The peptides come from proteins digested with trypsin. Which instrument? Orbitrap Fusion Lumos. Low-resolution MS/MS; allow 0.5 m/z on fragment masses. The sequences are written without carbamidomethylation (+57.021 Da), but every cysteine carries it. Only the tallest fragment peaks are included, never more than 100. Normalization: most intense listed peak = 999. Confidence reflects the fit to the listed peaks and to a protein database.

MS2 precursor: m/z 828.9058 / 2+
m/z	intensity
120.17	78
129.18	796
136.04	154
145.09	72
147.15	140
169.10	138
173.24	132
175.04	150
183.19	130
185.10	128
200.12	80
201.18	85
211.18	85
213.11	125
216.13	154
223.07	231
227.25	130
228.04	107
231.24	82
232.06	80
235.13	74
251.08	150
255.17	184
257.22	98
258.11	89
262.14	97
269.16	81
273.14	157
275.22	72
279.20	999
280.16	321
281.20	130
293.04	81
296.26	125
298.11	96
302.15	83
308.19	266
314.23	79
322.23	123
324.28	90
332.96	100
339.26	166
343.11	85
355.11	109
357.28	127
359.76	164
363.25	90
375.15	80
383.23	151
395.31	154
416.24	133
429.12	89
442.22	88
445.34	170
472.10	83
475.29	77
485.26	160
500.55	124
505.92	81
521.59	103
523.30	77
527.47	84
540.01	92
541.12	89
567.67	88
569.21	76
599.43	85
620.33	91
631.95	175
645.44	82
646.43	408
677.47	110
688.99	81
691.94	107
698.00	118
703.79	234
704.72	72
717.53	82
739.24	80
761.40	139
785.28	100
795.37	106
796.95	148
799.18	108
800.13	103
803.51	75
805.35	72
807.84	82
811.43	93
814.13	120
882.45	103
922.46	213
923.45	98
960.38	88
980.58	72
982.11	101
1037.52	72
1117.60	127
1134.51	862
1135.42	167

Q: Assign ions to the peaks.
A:
175.04 → y1+ +R
322.23 → y2+ +F
646.43 → y5+ +PIN
922.46 → y7+ +FE
1037.52 → y8+ +D
1134.51 → y9+ +P
631.95 → y10++ +K
251.08 → b2+ +SY
308.19 → b3+ +G
395.31 → b4+ +S
523.30 → b5+ +K
620.33 → b6+ +P
882.45 → b8+ +DF
223.07 → a2+
120.17 → immonium F
136.04 → immonium Y
923.45 → y7+ isotope
1135.42 → y9+ isotope

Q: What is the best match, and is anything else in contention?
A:
1. SYGSKPDFEPINFR (prob. 99%)

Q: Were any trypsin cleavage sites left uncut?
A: No, none.

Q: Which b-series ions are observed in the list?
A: b2, b3, b4, b5, b6 and b8.